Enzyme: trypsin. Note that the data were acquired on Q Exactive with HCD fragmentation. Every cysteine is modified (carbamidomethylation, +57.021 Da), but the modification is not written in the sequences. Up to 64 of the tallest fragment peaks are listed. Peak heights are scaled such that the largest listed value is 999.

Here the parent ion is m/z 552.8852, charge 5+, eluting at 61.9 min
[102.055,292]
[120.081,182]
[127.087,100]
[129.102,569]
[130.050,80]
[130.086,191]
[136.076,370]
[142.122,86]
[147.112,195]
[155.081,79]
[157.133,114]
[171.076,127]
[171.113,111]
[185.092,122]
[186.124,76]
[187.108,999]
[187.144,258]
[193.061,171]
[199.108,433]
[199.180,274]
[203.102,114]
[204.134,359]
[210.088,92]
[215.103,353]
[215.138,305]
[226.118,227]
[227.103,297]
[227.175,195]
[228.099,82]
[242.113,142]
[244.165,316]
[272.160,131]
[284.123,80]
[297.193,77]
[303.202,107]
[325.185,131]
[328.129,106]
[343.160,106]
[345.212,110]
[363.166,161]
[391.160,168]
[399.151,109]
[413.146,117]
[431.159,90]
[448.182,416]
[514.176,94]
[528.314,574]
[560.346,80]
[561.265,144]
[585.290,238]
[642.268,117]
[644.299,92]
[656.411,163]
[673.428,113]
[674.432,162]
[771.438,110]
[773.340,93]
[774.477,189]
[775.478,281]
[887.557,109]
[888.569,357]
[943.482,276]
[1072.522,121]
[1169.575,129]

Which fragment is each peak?
| m/z | ion |
|---|---|
| 102.055 | imm E |
| 127.087 | int PG-CO |
| 129.102 | y1-H2O |
| 130.086 | y1-NH3 |
| 136.076 | imm Y |
| 147.112 | y1 |
| 155.081 | int PG |
| 171.076 | b1 |
| 171.113 | int GL |
| 185.092 | int TT-H2O |
| 186.124 | y2-H2O |
| 187.108 | y2-NH3 |
| 187.144 | int LT-CO |
| 199.108 | int TP |
| 199.180 | int IL-CO |
| 203.102 | int TT |
| 204.134 | y2 |
| 210.088 | b2-H2O |
| 215.138 | int LT |
| 226.118 | int PGA |
| 227.103 | int PE |
| 227.175 | int IL |
| 228.099 | b2 |
| 272.160 | int GLT |
| 284.123 | int PEG |
| 303.202 | y3 |
| 325.185 | int PGAV |
| 363.166 | a3 |
| 391.160 | b3 |
| 399.151 | int PEGD |
| 431.159 | b4-NH3 |
| 448.182 | b4 |
| 514.176 | int PEGDD |
| 528.314 | y6 |
| 561.265 | b5 |
| 585.290 | y12²⁺ |
| 642.268 | int PEGDDK |
| 644.299 | b6-H2O |
| 656.411 | y7 |
| 771.438 | y8 |
| 773.340 | b7-H2O |
| 943.482 | y10 |
| 1072.522 | y11 |
| 1169.575 | y12 |

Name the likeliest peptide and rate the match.
(ac)-QGYGLTETTSAILITPEGDDKPGAVGK (prob. 90%)